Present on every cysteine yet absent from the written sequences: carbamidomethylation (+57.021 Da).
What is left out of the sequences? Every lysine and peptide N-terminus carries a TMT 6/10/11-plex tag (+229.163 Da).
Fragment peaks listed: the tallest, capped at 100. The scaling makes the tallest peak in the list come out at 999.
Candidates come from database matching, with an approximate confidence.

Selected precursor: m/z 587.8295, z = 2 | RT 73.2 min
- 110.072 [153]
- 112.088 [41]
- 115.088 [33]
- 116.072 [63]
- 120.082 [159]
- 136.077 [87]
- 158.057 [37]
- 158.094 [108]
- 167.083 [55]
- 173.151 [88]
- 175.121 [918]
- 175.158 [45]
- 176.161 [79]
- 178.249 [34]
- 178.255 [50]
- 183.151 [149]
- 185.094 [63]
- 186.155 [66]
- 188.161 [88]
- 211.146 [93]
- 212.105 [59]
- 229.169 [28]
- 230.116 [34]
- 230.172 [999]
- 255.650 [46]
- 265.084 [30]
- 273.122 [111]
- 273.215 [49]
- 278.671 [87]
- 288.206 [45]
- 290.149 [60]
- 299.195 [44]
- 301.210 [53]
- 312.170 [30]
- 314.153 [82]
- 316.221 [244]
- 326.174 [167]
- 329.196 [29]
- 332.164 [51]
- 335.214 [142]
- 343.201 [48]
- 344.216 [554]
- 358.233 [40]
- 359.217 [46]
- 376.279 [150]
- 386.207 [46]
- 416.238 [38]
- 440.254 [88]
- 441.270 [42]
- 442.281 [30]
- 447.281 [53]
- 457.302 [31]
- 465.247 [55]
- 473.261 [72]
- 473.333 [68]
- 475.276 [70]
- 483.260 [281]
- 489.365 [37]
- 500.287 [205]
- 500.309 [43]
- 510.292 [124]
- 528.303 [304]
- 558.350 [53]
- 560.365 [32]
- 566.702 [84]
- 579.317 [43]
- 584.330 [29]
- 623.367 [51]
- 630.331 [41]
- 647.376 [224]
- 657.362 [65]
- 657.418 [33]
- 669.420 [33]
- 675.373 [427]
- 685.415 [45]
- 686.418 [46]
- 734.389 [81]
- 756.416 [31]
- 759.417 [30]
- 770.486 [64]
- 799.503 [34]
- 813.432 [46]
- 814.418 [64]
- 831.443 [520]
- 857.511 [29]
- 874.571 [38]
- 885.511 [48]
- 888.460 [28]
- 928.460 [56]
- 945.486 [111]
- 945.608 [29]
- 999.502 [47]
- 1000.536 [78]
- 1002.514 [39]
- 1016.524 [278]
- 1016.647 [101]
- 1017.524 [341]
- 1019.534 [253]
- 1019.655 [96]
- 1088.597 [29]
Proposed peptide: NPSFPLDR
Reliability: very strong
Alternatives: none in contention
Mods: only the fixed ones
Formula: C50[13C]4H84N13[15N]O15
Error: +8.5 ppm
Explained intensity: 60%
Backbone bonds with an ion: 6 of 7
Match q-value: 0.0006
Source protein: Peptidase M28 (Dhaf_4201, B8FTW6)
Residues: 230-237
Organism: Desulfitobacterium hafniense
Observed mass: 1173.644 Da
Peak annotations: whole tag = 230.172, y(1) = 175.121, b(1) = 344.216, y(7) = 831.443, b(4) = 675.373, b(3) = 528.303, y(4)-NH3 = 483.260, a(1) = 316.221, a(4) = 647.376, y(4) = 500.287, int(PLD) = 326.174, Imm-F = 120.082, int(PL-CO) = 183.151, b(3)-H2O = 510.292, y(2)-NH3 = 273.122, y(1)-NH3 = 158.094, int(PL) = 211.146, int(PSF-H2O) = 314.153, y(6) = 734.389, b(7) = 1000.536, b(4)-H2O = 657.362, y(7)-NH3 = 814.418, int(PS) = 185.094, y(2) = 290.149, int(PS-H2O) = 167.083, int(PSF) = 332.164, b(6) = 885.511, y(7)-H2O = 813.432, y(3)-NH3 = 386.207, a(3) = 500.309, prec-NH3²⁺ = 579.317, b(2) = 441.270, Imm-R-NH3 = 112.088, y(5)-NH3 = 630.331, a(6) = 857.511

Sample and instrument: Organism of origin: Desulfitobacterium hafniense DCB-2. Conditions of this sample: strain: DCB-2; material: cells; extract: OFF-Gel peptide fraction; fraction: 07. The protein sample was treated with trypsin for digestion. MS instrument: Orbitrap Fusion Lumos | fragmentation: HCD.